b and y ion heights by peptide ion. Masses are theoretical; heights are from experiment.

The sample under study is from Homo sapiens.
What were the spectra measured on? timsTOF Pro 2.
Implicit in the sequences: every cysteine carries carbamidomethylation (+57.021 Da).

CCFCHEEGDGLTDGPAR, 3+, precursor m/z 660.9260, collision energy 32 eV
321.069 = 63 "b2"
393.709 = 89 "y8(2+)"
400.230 = 40 "y4"
447.638 = 80 "b6(2+)"
512.159 = 77 "b7(2+)"
515.257 = 59 "y5"
598.184 = 60 "b9(2+)"
616.305 = 76 "y6"
626.694 = 80 "b10(2+)"
628.168 = 100 "b4"
677.305 = 62 "y13(2+)"
729.389 = 38 "y7"
786.410 = 38 "y8"
830.855 = 73 "y15(2+)"
910.870 = 46 "y16(2+)"
958.459 = 25 "y10"
1195.360 = 28 "b9"

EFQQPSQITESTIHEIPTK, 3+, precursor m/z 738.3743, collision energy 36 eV
248.160 = 13 "y2"
277.118 = 12 "b2"
345.213 = 17 "y3"
405.177 = 12 "b3"
458.297 = 35 "y4"
533.235 = 40 "b4"
577.806 = 23 "y10(2+)"
587.340 = 16 "y5"
628.330 = 24 "y11(2+)"
630.288 = 23 "b5"
684.872 = 19 "y12(2+)"
717.320 = 5 "b6"
724.399 = 20 "y6"
748.901 = 19 "y13(2+)"
792.417 = 29 "y14(2+)"
837.483 = 21 "y7"
840.944 = 100 "y15(2+)"
904.973 = 31 "y16(2+)"
938.531 = 14 "y8"
969.002 = 24 "y17(2+)"
1025.563 = 18 "y9"
1154.605 = 14 "y10"
1255.653 = 15 "y11"

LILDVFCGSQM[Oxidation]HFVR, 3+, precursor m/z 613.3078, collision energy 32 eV
558.315 = 56 "y4"
642.784 = 79 "y10(2+)"
705.350 = 65 "y5"
806.374 = 100 "y13(2+)"
862.916 = 42 "y14(2+)"
977.462 = 49 "y8"
1284.561 = 19 "y10"

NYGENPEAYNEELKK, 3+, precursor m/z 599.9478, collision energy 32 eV
275.208 = 59 "y2"
278.114 = 49 "b2"
335.135 = 38 "b3"
380.714 = 51 "y6(2+)"
388.292 = 49 "y3"
464.178 = 34 "b4"
517.334 = 20 "y4"
562.285 = 7 "y9(2+)"
578.221 = 31 "b5"
610.812 = 81 "y10(2+)"
646.377 = 32 "y5"
667.833 = 74 "y11(2+)"
675.273 = 15 "b6"
732.354 = 25 "y12(2+)"
760.420 = 60 "y6"
760.865 = 100 "y13(2+)"
826.365 = 30 "b14(2+)"
842.397 = 40 "y14(2+)"
875.353 = 28 "b8"
923.483 = 24 "y7"
994.520 = 31 "y8"
1123.563 = 26 "y9"
1220.616 = 18 "y10"
1334.659 = 32 "y11"

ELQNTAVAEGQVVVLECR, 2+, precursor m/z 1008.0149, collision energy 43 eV
371.193 = 39 "b3"
464.192 = 100 "y3"
485.235 = 59 "b4"
577.276 = 52 "y4"
586.283 = 33 "b5"
657.320 = 65 "b6"
676.345 = 31 "y5"
756.389 = 68 "b7"
775.413 = 81 "y6"
874.482 = 59 "y7"
956.468 = 58 "b9"
1013.490 = 31 "b10"
1059.562 = 87 "y9"
1188.604 = 54 "y10"
1339.685 = 28 "b13"
1358.710 = 30 "y12"
1429.747 = 38 "y13"
1438.754 = 44 "b14"